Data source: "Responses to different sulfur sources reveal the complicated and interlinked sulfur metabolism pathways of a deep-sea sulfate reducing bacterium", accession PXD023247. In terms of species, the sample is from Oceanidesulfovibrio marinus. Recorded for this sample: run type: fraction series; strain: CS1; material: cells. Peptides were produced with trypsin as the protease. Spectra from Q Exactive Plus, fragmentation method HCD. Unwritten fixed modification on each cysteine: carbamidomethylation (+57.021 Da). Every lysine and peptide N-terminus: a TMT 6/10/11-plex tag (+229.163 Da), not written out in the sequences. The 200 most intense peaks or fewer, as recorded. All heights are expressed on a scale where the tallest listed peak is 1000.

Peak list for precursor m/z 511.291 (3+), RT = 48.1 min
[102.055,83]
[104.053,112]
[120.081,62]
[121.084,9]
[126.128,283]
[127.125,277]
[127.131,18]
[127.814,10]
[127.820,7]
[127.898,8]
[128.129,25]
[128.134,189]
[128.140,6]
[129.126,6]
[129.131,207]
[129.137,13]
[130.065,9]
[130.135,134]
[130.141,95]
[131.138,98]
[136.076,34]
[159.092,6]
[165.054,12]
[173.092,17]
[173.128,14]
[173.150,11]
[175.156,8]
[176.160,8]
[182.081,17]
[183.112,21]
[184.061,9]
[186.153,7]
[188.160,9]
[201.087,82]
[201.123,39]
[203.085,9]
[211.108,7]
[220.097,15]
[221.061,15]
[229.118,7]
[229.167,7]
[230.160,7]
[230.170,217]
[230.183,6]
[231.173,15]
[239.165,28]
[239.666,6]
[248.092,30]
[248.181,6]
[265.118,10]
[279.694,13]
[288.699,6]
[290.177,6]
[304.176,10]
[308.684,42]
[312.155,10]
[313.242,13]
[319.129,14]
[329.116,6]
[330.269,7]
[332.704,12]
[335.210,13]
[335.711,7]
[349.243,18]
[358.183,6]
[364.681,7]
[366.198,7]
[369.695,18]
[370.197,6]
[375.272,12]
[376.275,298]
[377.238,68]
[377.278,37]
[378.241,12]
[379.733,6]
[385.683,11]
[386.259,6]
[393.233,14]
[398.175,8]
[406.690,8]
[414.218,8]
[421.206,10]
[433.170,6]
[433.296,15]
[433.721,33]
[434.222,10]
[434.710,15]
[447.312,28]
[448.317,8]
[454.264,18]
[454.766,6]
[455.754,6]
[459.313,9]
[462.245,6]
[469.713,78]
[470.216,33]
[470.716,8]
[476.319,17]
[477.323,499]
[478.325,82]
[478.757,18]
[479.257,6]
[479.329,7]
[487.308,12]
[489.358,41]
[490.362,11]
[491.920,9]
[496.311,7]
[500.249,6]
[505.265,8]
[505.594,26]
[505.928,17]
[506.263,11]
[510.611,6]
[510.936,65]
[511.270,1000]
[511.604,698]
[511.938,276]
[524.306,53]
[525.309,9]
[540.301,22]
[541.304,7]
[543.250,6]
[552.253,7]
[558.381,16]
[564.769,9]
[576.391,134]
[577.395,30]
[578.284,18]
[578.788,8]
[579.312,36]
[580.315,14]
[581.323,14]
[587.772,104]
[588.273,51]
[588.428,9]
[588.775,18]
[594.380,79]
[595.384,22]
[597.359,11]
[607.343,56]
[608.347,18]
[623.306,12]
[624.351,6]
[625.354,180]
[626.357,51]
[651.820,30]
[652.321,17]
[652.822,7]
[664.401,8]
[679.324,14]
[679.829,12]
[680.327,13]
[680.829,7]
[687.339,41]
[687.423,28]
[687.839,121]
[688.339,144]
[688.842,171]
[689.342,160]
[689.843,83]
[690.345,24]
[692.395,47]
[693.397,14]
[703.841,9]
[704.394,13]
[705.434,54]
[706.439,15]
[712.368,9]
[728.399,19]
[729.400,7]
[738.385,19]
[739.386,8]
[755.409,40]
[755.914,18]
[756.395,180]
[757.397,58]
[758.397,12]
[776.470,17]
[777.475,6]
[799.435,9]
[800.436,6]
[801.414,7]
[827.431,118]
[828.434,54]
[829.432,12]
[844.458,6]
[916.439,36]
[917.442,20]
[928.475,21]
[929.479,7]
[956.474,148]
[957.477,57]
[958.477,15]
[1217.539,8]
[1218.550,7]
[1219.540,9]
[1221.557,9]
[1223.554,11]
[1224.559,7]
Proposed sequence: FFTMAEVTK, probability 0.99
Formula: C66[13C]8H116N12[15N]2O18S
Calculated monoisotopic mass: 1530.8522 Da
Intensity explained: 50%
From protein: CoB--CoM heterodisulfide reductase iron-sulfur subunit A family protein (DQK91_00235, A0A6P1ZKR0)
Residues: 73-81
Species: Oceanidesulfovibrio marinus
Neutral mass: 1530.851 Da
Order not fixed by the main ion series: none
Labelled peaks: 477.323 y2; 376.275 y1; 126.128 reporter ion; 127.125 reporter ion; 230.170 tag ion; 129.131 reporter ion; 128.134 reporter ion; 625.354 b3; 756.395 b4; 956.474 b6; 576.391 y3; 130.135 reporter ion; 827.431 b5; 104.053 imm. M; 131.138 reporter ion; 130.141 reporter ion; 102.055 imm. E; 478.325 y2 iso1; 201.087 internal-AE; 377.238 b1; 120.081 imm. F; 757.397 b4 iso1; 957.477 b6 iso1; 607.343 b3-H2O; 828.434 b5 iso1; 705.434 y4; 524.306 b2; 626.357 b3 iso1; 201.123 internal-VT; 377.278 y1 iso1; 577.395 y3 iso1; 687.423 y4-H2O; 239.165 y2++; 128.129 reporter ion; 928.475 a6; 183.112 internal-VT-H2O; 728.399 a4; 738.385 b4-H2O; 127.131 reporter ion; 454.264 y6++; 349.243 a1; 608.347 b3-H2O iso1; 173.092 internal-AE-CO; 776.470 y5; 558.381 y3-H2O; 231.173 tag ion iso1; 958.477 b6 iso2; 706.439 y4 iso1; 173.128 internal-VT-CO; 129.137 reporter ion; 279.694 y3-H2O++; 758.397 b4 iso2; 378.241 b1 iso1; 829.432 b5 iso2; 597.359 a3; 203.085 internal-MA; 525.309 b2 iso1; 121.084 imm. F iso1; 799.435 a5; 459.313 y2-H2O; 739.386 b4-H2O iso1; 929.479 a6 iso1; 496.311 a2; 211.108 internal-EV-H2O; 479.329 y2 iso2; 229.118 internal-EV; 230.160 y2-H2O++; 729.400 a4 iso1; 129.126 reporter ion; 777.475 y5 iso1; 288.699 y3++; 800.436 a5 iso1; 128.140 reporter ion; 454.766 y6++ iso1; 239.666 y2++ iso1; 379.733 y5-H2O++